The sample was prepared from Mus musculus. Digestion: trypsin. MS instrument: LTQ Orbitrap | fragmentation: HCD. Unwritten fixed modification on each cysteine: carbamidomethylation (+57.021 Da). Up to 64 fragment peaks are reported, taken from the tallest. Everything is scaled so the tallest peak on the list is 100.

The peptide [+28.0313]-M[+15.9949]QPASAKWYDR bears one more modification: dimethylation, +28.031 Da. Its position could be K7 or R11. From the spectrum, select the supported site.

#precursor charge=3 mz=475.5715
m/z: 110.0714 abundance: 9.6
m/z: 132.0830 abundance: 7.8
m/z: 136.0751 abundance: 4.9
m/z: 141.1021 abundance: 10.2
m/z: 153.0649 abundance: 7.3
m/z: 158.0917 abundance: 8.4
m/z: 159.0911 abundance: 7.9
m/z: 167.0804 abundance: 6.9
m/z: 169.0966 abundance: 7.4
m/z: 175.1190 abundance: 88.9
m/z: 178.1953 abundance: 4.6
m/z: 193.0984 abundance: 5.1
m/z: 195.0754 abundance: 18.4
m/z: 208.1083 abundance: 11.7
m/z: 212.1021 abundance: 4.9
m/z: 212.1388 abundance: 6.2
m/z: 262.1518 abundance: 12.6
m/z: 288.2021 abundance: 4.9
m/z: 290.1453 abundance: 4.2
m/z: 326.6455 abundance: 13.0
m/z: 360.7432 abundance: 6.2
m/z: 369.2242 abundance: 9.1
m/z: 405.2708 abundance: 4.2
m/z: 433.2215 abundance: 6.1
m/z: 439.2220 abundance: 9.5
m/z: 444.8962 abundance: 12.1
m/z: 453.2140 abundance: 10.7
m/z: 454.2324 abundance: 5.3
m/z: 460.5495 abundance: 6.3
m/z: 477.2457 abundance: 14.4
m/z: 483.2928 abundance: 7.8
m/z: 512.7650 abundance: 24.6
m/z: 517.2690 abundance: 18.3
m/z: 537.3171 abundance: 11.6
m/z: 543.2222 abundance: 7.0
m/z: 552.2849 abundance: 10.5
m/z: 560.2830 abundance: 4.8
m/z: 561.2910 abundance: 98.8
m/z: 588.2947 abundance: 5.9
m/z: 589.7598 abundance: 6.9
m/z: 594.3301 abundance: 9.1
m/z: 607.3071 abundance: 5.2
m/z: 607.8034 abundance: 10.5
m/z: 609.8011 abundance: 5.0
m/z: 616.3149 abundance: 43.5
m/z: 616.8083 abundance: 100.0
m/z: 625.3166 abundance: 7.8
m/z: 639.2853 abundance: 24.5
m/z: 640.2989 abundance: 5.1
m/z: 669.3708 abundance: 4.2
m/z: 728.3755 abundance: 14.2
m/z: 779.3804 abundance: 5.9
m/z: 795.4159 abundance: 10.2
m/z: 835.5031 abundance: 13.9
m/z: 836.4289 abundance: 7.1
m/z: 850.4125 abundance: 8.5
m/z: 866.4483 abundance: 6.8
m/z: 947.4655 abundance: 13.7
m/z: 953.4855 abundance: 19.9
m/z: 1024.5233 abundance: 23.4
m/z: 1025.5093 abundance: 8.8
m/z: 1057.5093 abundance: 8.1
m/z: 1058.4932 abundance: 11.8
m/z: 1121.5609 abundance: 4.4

The site is K7: [+28.0313]-M[+15.9949]QPASAK[+28.0313]WYDR. Evidence: y1 at 175.1190, y3 at 453.2140 and y4 at 639.2853. Fits K7. Does not fit R11.

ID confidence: 90%
What each peak is:
616.8083  y10-NH3++
561.2910  y9++
175.1190  y1
616.3149  y10-H2O++
512.7650  y8++
639.2853  y4
1024.5233  y8
953.4855  y7
477.2457  y7++
453.2140  y3
552.2849  y9-H2O++
795.4159  y5
141.1021  int(PA-CO)
158.0917  y1-NH3
159.0911  immonium W
483.2928  int(PASAK[+28.0313])
625.3166  y10++
169.0966  int(PA)
866.4483  y6
136.0751  immonium Y
290.1453  y2
669.3708  int(PASAK[+28.0313]W)